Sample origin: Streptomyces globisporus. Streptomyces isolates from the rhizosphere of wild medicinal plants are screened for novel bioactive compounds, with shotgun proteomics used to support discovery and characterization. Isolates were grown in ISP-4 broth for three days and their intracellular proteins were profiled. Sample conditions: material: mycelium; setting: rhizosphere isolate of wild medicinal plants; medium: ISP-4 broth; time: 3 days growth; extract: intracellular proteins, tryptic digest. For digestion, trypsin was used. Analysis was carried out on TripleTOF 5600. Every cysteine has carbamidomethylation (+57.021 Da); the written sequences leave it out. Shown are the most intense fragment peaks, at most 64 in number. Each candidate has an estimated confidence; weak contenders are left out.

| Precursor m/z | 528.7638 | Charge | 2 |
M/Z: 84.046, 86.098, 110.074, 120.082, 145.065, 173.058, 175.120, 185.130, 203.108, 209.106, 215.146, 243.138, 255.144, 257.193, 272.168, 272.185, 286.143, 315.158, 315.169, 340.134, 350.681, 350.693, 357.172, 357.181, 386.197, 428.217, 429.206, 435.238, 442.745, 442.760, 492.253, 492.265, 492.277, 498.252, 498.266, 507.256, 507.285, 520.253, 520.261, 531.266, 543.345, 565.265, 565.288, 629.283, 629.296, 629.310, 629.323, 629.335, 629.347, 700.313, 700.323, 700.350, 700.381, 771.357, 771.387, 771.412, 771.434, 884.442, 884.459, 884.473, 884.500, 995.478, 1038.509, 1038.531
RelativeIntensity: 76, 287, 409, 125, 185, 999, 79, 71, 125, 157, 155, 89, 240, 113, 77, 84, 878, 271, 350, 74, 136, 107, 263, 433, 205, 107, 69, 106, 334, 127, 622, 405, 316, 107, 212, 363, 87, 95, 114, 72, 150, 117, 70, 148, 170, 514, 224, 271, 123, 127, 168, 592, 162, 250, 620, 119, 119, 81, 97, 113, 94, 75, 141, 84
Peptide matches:
1) (+43.01)-ELAAHGYPR 0.90
PTMs: carbamylation on the N-terminus
Theoretical neutral mass: 1055.5148 Da
Precursor error: -1.7 ppm
Share of listed intensity explained: 53%
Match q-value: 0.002
Protein: 5-methyltetrahydropteroyltriglutamate--homocysteine methyltransferase (metE, A0ABN8VG45)
Protein positions: 691-699
Taxon: Streptomyces globisporus
Measured neutral mass: 1055.513 Da
Stretches of unproven order: none
Identified fragments:
* 86.098 = imm L/I
* 110.074 = imm H
* 173.058 = b1
* 175.120 = y1
* 185.130 = internal-LA
* 255.144 = y2-NH3
* 272.168 = y2
* 286.143 = b2
* 315.158 = y5 2+
* 350.681 = y6 2+
* 357.181 = b3
* 386.197 = y7 2+
* 428.217 = b4
* 435.238 = y3
* 442.745 = y8 2+
* 492.253 = y4
* 520.253 = precursor-NH3 2+
* 565.265 = b5
* 629.310 = y5
* 700.350 = y6
* 771.387 = y7
* 884.473 = y8